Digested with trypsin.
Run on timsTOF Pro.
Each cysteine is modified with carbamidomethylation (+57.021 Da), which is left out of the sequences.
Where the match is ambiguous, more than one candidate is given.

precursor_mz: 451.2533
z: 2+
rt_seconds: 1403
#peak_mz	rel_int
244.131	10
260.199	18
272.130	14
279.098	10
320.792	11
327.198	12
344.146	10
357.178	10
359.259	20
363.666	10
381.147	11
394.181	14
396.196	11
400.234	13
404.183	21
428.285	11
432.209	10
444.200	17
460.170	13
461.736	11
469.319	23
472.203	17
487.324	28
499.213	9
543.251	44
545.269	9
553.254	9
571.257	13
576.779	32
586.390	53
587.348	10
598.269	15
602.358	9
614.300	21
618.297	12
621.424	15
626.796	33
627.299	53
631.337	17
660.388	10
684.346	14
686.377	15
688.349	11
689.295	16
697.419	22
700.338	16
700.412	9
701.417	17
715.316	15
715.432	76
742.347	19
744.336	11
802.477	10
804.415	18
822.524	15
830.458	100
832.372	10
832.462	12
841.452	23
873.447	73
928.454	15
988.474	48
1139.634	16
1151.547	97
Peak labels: y7 830.458 | y6 715.432 | y5 586.390 | b5 543.251 | y4 487.324 | y6-H2O 697.419 | y3 359.259 | y2 260.199 | int(DEVQ) 472.203 | int(EVQ) 357.178 | int(DEV) 344.146
Best match: ADEVQVLK (0.99)
PTMs: none | Calculated monoisotopic mass: 900.4916 Da | Error: +0.4 ppm | Intensity explained: 29% | Measured neutral mass: 900.492 Da